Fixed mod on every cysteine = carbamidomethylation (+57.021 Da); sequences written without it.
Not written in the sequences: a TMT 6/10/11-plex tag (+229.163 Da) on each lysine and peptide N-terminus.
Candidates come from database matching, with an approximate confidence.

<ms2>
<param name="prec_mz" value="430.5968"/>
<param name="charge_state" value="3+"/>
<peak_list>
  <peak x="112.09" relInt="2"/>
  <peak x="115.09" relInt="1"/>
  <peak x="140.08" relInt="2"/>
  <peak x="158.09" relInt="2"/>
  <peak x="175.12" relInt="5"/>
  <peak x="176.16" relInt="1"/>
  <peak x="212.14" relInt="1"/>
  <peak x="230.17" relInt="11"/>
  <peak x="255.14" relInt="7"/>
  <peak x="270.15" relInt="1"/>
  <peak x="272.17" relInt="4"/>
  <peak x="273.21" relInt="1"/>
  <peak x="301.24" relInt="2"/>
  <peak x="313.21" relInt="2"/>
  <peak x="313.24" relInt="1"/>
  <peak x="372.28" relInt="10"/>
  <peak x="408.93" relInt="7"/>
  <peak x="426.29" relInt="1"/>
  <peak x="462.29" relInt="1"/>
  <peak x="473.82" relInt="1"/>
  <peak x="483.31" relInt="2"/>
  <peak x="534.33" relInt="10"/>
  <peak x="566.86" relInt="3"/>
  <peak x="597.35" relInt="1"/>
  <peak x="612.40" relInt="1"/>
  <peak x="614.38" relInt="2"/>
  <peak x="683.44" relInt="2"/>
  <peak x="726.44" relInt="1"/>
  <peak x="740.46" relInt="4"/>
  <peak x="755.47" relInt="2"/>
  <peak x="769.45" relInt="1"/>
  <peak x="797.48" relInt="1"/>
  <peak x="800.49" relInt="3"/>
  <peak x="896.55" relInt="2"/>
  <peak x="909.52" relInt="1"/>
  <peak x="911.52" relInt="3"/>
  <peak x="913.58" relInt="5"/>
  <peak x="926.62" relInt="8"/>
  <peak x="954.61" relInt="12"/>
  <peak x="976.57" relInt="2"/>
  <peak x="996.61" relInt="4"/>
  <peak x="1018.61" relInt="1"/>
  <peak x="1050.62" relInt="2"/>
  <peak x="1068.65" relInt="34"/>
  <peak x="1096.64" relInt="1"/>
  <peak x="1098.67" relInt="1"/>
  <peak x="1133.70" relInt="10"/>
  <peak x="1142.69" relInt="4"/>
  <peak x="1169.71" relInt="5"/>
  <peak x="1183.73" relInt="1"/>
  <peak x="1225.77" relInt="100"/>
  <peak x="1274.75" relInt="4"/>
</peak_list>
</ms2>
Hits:
- M[+15.9949]IGNKPR, 0.90
Molecular formula: C50[13C]8H102N14[15N]2O14S
Theoretical neutral mass: 1288.7691 Da
Precursor error: -0.4 ppm
Matched intensity: 21%
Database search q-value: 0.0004
Protein match: Kazal-like domain-containing protein (NEMVEDRAFT_v1g205537, A7S1Y8)
Location: 344-350
Measured neutral mass: 1288.769 Da
Stretches of unproven order: G3-K5
Fragment annotation: 112.09: R-NH3 immonium | 158.09: y1-NH3 | 175.12: y1 | 230.17: cleaved tag | 255.14: y2-NH3 | 272.17: y2 | 426.29: b2-CH4SO | 462.29: a2 | 483.31: b3-CH4SO | 597.35: b4-CH4SO | 612.40: y3-NH3 | 726.44: y4-NH3 | 800.49: y5 | 896.55: y6-NH3 | 913.58: y6 | 954.61: b5-CH4SO | 1018.61: b5

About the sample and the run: Species: Nematostella vectensis. Cleavage enzyme: trypsin. Measurements were performed with Q Exactive as the instrument.